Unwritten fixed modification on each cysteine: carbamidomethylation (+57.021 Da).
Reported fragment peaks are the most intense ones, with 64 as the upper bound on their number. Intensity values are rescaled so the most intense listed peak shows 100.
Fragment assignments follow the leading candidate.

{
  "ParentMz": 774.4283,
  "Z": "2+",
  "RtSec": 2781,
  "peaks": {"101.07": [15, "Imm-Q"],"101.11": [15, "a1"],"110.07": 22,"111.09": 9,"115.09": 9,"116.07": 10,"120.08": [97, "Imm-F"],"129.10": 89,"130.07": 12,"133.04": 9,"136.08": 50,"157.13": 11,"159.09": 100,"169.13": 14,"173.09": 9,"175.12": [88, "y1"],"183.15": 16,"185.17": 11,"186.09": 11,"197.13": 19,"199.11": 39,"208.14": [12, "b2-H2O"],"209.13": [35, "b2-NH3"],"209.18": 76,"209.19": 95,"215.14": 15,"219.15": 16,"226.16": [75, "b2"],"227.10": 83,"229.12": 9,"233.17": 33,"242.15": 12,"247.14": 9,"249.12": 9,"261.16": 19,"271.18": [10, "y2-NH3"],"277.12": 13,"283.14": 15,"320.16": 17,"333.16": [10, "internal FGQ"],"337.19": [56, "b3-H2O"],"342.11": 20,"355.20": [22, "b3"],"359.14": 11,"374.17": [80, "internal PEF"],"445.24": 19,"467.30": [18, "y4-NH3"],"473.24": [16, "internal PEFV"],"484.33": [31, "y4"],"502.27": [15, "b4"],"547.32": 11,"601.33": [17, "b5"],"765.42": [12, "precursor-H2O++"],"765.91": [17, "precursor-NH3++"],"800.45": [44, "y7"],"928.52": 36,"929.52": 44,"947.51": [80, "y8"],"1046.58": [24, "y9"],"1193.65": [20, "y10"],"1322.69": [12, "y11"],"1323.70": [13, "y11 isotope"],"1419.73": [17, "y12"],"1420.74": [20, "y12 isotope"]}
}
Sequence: KPEFVFGQMPVLR (probable, 90%)
Modifications: none
Theoretical neutral mass: 1546.8330 Da
Share of listed intensity explained: 46%
Cleavages seen: 8 of 12
Neutral mass: 1546.842 Da
Order taken from the database: G7-M9, P10-L12

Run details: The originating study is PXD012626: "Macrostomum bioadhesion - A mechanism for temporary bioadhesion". Sample source (organism): Macrostomum lignano. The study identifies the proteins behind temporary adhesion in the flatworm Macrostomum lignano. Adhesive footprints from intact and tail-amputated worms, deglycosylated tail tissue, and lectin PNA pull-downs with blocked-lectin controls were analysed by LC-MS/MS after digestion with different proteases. Experimental condition: strain: DV1. The proteins had been digested by trypsin. The instrument was Q Exactive, and the fragmentation method was HCD.